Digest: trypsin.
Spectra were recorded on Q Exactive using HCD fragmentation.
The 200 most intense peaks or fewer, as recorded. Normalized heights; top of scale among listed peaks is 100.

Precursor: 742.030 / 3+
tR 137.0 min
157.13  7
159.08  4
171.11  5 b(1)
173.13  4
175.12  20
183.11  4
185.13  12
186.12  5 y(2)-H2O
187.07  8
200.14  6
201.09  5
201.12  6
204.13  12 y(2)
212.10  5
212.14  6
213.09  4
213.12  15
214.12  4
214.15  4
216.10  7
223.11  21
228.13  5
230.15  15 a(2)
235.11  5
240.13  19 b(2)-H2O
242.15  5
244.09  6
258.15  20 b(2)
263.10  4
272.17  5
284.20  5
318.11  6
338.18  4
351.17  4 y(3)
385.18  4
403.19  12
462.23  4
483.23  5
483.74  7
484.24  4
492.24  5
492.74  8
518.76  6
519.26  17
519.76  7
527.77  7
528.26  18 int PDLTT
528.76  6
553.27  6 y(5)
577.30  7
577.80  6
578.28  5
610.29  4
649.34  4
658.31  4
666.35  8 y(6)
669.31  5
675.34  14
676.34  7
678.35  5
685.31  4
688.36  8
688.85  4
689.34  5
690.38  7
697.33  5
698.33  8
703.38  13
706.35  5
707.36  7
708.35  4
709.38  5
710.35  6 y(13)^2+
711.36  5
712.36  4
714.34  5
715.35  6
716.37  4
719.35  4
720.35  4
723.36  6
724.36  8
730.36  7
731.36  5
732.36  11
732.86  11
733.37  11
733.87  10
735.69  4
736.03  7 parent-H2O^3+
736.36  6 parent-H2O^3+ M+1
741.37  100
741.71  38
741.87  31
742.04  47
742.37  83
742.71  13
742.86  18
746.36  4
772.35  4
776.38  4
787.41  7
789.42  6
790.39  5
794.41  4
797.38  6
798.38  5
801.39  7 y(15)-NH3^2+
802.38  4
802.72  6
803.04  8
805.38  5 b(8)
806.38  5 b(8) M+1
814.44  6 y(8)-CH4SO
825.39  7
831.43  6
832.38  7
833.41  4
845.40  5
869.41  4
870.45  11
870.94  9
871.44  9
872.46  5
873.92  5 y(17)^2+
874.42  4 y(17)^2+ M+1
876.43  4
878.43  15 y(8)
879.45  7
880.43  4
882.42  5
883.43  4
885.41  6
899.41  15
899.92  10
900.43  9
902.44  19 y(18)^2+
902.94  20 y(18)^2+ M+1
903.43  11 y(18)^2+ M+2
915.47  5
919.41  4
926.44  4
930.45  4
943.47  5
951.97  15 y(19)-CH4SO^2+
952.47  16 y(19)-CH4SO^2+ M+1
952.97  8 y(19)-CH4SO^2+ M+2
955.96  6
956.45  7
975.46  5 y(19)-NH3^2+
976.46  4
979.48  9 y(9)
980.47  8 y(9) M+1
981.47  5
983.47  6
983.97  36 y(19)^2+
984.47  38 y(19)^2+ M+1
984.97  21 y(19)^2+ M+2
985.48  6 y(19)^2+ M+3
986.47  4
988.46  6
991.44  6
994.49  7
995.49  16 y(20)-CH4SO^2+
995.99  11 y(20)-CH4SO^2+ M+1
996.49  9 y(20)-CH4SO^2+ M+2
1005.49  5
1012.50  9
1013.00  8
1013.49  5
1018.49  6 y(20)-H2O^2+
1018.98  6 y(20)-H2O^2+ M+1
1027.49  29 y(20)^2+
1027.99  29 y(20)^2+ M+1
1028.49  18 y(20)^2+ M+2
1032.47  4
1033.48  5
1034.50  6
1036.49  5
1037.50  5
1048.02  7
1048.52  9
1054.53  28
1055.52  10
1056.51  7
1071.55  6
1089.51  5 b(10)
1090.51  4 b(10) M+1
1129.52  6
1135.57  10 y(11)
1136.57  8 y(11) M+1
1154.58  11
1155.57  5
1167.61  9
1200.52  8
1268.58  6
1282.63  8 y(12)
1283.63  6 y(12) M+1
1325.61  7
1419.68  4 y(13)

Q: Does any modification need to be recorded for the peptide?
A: Yep: carbamidomethylation on the N-terminus and oxidation on M19.

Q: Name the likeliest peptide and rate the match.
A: [+57.0215]-ISYGGAQAHFGVTPDLTTM[+15.9949]GK
Est. probability: 90%

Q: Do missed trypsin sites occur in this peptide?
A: No, none.